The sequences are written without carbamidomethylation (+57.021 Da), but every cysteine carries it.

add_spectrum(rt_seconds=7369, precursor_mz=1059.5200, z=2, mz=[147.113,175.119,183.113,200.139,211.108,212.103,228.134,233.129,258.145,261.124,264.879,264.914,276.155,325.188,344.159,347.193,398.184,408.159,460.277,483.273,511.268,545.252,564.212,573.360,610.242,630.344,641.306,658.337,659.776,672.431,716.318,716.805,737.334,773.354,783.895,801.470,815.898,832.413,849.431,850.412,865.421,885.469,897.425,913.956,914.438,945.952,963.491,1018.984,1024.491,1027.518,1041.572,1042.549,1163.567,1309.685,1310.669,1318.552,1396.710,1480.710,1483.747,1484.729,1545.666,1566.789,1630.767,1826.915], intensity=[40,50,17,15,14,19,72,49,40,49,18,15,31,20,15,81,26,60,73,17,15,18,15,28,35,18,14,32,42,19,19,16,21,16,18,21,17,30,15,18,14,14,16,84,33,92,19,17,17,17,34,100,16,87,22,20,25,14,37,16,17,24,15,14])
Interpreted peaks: no assignments
Candidate: not identified
Observed mass: 2117.025 Da

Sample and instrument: Species in the dataset: Caenorhabditis elegans and Homo sapiens. Proteolytic enzyme: trypsin. MS instrument: Q Exactive HF | fragmentation: HCD.